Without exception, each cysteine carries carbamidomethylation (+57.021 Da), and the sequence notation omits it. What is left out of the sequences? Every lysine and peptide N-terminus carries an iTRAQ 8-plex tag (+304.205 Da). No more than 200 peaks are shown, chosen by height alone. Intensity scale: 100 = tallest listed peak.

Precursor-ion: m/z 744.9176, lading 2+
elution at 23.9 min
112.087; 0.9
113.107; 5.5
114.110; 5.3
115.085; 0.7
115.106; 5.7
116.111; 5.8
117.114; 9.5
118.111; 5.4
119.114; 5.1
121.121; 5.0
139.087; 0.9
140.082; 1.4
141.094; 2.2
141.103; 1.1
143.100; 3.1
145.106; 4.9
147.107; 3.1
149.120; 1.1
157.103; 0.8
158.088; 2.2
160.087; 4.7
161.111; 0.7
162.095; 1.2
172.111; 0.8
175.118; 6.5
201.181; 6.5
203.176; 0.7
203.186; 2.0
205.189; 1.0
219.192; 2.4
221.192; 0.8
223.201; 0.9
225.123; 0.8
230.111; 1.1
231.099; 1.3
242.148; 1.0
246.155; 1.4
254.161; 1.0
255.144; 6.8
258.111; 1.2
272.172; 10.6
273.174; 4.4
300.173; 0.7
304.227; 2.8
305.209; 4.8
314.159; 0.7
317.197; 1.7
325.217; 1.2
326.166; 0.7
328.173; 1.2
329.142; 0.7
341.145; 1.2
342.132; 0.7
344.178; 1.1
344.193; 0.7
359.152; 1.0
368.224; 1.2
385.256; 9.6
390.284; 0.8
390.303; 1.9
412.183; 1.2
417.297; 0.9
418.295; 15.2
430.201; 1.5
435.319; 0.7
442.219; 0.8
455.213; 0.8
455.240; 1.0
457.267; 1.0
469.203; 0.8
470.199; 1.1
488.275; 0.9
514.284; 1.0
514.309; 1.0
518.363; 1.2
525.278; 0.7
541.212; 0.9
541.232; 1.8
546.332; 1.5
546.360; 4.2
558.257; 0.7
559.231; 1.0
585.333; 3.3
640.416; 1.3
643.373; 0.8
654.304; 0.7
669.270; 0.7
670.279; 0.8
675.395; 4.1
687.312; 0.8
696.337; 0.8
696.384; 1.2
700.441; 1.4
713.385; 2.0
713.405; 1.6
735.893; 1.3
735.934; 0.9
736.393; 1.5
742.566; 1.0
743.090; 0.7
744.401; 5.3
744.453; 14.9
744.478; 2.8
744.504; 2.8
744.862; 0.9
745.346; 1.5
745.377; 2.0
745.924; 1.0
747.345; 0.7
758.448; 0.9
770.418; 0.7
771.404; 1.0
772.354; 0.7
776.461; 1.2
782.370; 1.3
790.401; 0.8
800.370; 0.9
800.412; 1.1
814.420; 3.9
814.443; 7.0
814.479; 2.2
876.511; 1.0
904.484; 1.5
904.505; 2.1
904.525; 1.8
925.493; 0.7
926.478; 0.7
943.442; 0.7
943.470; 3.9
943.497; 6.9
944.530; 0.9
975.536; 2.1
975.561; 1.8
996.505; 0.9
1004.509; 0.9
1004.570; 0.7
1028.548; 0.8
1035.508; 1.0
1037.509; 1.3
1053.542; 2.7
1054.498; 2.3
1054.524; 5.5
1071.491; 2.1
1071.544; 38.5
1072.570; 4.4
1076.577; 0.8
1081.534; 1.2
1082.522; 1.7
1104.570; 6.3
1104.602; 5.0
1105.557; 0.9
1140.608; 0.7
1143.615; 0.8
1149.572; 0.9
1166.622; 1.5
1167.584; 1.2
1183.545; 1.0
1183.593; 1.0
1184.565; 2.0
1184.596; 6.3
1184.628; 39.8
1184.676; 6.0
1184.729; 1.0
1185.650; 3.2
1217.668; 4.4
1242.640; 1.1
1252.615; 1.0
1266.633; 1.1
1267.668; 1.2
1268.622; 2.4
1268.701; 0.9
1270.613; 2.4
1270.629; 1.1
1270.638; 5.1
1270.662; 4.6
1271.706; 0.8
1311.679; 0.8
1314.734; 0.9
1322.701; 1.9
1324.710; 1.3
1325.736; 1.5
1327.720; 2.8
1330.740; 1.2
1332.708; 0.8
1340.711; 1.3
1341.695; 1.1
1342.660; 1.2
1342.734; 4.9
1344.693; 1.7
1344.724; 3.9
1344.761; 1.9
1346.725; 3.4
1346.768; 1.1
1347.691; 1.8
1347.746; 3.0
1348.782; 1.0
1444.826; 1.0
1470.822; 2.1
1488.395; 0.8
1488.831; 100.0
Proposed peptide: IQETQAELPR
Probability: 99%
Mods: only the fixed ones | Molecular formula: C57[13C]7H109N18[15N]O21 | Bond coverage: 9 of 9 | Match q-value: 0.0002 | Protein match: DNA replication licensing factor MCM6 (Mcm6, P97311) | Species: Mus musculus
Fragment ions: 175.118: y1, 272.172: y2, 385.256: y3, 585.333: y5, 713.385: y6, 814.443: y7, 943.497: y8, 1071.544: y9, 418.295: b1, 546.360: b2, 675.395: b3, 776.461: b4, 904.505: b5, 975.536: b6, 1104.570: b7, 1217.668: b8, 1314.734: b9, 254.161: y2-H2O, 255.144: y2-NH3, 368.224: y3-NH3, 1053.542: y9-H2O, 1054.524: y9-NH3, 758.448: b4-H2O, 390.303: a1, 518.363: a2, 876.511: a5, 736.393: precursor-NH3²⁺, 1488.831: precursor, 112.087: immonium R-NH3, 113.107: reporter, 114.110: reporter, 115.106: reporter, 116.111: reporter, 117.114: reporter, 118.111: reporter, 119.114: reporter, 121.121: reporter, 273.174: y2+i

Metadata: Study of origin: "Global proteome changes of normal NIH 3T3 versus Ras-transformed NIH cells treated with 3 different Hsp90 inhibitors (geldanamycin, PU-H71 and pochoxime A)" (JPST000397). The sample was sourced from Mus musculus. Experimental condition: material: cultured fibroblast cells; time: 24 h treatment; medium: DMEM with 10% fetal bovine serum; mixed in run: normal NIH-3T3 and Ras-transformed NIH-3T3 cells treated with vehicle (DMSO), geldanamycin, PU-H71 or pochoxime A. Digestion enzyme: trypsin. Measurements were performed with TripleTOF 5600 as the instrument.